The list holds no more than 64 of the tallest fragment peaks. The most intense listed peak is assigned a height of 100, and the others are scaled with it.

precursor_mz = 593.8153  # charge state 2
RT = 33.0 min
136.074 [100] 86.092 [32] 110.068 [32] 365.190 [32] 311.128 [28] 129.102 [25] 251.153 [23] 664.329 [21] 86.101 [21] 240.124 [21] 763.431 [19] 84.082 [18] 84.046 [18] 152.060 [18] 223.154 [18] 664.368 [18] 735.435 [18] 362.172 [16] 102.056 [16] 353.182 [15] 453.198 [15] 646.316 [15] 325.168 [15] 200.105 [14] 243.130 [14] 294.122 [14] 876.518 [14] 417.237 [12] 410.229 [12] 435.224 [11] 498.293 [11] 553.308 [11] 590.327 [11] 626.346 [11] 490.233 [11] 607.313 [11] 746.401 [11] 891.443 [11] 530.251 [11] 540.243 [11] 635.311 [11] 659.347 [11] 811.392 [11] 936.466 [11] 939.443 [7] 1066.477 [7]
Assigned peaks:
  84.046 imm. E-H2O
  102.056 imm. E
  136.074 imm. Y
  311.128 y2
  365.190 b3
  607.313 b5
  646.316 b6-H2O
  664.329 b6
  746.401 b7-NH3
  763.431 b7
  876.518 b8
Assignment: VQHLEGVIYE
Estimated confidence: 99%
Modifications: none; Monoisotopic mass: 1185.6030 Da; Error: +11.0 ppm; Bonds covered: 5 of 9; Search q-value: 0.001; Precursor neutral mass: 1185.616 Da

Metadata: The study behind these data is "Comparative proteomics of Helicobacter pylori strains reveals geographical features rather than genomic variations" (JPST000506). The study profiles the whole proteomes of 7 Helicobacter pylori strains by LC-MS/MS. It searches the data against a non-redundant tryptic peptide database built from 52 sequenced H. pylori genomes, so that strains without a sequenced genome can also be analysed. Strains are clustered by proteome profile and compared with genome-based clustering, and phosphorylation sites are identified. The protein sample was treated with trypsin for digestion.